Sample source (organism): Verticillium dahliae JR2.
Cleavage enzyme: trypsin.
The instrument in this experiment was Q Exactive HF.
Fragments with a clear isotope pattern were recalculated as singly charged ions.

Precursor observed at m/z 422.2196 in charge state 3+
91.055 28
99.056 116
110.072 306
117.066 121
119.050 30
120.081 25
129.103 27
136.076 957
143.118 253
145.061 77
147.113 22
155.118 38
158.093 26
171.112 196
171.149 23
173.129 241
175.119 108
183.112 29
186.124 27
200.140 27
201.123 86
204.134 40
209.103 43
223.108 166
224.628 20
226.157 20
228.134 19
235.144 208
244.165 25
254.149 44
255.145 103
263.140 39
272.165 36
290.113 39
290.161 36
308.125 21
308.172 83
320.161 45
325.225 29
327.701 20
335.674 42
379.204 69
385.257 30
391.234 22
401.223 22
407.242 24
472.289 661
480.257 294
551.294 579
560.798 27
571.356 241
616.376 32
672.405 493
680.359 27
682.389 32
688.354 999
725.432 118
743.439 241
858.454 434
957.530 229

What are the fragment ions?
mz,ion
175.119,y1 +R
379.204,y3 +GF
480.257,y4 +T
551.294,y5 +A
688.354,y6 +H
401.223,y7^2 +I
858.454,y8 +G
957.530,y9 +V
560.798,y10^2 +Y
145.061,b2 +GS
308.125,b3 +Y
158.093,y1-17
335.674,y6-18^2
290.113,b3-18
117.066,a2
143.118,internal GI-28
171.112,internal GI
209.103,internal HA
235.144,internal YV-28
263.140,internal YV
308.172,internal GIH
320.161,internal YVG
407.242,internal VGIH
110.072,immonium H
120.081,immonium F
136.076,immonium Y

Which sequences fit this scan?
1) GSYVGIHATGFR (very high)